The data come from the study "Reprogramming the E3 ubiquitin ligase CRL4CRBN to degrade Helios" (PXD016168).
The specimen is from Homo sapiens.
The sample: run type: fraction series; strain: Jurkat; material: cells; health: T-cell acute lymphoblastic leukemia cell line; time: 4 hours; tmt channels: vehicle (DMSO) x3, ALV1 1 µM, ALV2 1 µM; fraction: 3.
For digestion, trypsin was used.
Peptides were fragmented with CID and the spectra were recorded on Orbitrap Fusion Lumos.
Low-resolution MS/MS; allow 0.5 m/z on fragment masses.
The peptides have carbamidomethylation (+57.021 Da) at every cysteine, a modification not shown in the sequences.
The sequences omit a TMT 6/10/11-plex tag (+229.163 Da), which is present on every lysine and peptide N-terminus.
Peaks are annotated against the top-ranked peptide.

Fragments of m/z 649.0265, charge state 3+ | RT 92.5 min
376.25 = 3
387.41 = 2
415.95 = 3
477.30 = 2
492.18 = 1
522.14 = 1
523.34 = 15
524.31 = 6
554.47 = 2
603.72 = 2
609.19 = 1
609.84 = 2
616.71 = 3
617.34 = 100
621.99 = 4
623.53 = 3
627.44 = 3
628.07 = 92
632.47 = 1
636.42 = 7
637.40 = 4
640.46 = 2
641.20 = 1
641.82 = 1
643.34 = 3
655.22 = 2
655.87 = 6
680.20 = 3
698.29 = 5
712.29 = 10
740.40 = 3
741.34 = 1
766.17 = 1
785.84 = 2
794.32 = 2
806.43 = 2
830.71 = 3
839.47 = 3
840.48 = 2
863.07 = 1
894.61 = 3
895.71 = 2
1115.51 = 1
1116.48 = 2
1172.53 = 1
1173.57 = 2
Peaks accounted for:
y1 +K: 376.25
y2 +F: 523.34
y3 +L: 636.42
y4²⁺ +H: 387.41
b5: 627.44
b6 +L: 740.40
b7 +V: 839.47
b9 +M(+15.99)E: 1115.51
b10 +G: 1172.53
b11²⁺ +H: 655.22
b12²⁺ +L: 712.29
y2 isotope: 524.31
b6 isotope: 741.34
Interpretation: EGPGGLVM(+15.99)EGHLFK (99%)
Modifications: oxidation on M8 | Chemical formula: C82[13C]8H143N19[15N]2O24S | Calculated mass: 1944.0545 Da | Error: +1.6 ppm | Cleavages seen: 8 of 13 | Organism: Homo sapiens | Precursor neutral mass: 1944.058 Da | Stretches of unproven order: E1-G5, M8-E9